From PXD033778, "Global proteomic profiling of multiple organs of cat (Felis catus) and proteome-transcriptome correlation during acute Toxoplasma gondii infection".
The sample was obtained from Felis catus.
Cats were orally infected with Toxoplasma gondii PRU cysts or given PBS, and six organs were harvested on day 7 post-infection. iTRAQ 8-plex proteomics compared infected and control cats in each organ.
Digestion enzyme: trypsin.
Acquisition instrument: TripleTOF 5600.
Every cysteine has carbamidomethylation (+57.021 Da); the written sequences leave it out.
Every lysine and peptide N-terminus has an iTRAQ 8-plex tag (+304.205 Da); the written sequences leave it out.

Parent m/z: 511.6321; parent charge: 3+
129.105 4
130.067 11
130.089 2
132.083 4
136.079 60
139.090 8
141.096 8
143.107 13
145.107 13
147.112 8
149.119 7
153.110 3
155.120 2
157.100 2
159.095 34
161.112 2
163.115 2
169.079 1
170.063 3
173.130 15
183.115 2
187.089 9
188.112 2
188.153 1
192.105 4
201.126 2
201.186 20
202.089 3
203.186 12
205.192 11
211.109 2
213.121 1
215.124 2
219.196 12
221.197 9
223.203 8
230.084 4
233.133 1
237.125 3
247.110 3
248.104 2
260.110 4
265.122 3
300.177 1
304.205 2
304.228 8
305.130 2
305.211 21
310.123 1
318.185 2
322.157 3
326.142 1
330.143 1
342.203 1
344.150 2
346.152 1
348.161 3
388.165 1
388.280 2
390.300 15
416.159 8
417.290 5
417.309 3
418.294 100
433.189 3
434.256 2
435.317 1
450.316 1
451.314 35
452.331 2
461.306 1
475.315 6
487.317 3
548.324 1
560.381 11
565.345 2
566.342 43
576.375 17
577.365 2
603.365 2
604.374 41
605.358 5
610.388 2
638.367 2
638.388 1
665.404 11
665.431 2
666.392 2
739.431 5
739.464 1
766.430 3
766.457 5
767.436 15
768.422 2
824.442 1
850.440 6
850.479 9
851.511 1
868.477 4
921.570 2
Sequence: LWYTVDK
Reliability: 0.99
Modified residues: only the fixed ones; Chemical formula: C59[13C]14H113N15[15N]2O18; Intensity explained: 43%; Cleavages seen: 6 of 6; Measured neutral mass: 1531.874 Da
Peak identities:
- tag ion, 305.21
- a1, 390.30
- b1, 418.29
- y1, 451.31
- y2-H2O, 548.32
- y2, 566.34
- a2, 576.38
- b2, 604.37
- y3, 665.40
- a3, 739.43
- y4, 766.46
- b3, 767.44
- b4-H2O, 850.48
- b4, 868.48